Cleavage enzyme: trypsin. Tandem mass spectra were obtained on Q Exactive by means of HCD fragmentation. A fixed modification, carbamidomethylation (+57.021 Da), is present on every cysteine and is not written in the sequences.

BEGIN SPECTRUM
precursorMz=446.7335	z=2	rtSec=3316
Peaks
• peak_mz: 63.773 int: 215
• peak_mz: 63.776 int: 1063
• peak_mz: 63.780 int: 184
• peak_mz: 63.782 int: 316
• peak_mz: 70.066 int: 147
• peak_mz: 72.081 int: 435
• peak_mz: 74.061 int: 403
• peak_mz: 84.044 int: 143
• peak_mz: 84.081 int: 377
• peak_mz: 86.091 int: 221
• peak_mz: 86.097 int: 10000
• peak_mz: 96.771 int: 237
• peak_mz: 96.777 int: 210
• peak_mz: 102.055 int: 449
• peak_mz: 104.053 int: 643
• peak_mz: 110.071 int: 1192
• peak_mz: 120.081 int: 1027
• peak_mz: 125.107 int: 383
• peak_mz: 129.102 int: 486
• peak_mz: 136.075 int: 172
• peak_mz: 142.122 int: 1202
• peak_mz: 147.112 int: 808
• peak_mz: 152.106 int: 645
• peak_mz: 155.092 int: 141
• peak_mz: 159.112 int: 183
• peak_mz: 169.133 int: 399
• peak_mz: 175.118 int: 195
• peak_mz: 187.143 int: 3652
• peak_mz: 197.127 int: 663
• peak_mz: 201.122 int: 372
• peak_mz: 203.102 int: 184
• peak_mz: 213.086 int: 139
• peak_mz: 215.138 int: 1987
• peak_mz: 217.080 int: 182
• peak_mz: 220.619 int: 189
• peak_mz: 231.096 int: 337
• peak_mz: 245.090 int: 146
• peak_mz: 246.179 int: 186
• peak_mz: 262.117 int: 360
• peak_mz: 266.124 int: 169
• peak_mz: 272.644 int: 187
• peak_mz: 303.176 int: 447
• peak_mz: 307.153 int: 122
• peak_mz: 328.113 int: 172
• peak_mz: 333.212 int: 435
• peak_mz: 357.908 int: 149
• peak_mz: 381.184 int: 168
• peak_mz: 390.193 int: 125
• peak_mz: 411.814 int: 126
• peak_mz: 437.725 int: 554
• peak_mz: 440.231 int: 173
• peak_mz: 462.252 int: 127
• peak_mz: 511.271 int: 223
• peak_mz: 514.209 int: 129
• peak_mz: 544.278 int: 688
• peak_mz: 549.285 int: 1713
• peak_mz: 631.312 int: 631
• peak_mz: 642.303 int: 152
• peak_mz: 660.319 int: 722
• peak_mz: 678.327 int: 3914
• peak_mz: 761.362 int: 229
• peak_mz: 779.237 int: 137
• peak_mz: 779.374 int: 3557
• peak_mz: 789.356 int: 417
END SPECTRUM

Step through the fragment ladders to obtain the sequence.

The precursor at m/z 446.7335 with charge 2+ has a neutral mass of 891.452 Da.

Series: y; read from: C-terminus; start: water plus a proton (19.018):
y1 147.112: +128.094 = K
y2 246.179: +99.067 = V
y3 333.212: +87.033 = S
y4 462.252: +129.040 = E
y5 549.285: +87.033 = S
y6 678.327: +129.042 = E
y7 779.374: +101.047 = T
From the last y ion up to MH+: 113.09 = L/I

Matched to LTESESVK, 891.455 Da calc. The ladders do not distinguish L from I.

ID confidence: 99%
Fragment annotation:
86.097,immonium L/I
678.327,y6
187.143,a2
779.374,y7
215.138,b2
549.285,y5
147.112,y1
660.319,y6-H2O
197.127,b2-H2O
437.725,p-H2O^2
129.102,y1-H2O
102.055,immonium E
72.081,immonium V
333.212,y3
74.061,immonium T
84.081,immonium K-NH3
231.096,int TE
761.362,y7-H2O
246.179,y2
203.102,int TE-CO
217.080,int ES
381.184,y7-H2O^2
84.044,immonium E-H2O
213.086,int TE-H2O
462.252,y4
390.193,y7^2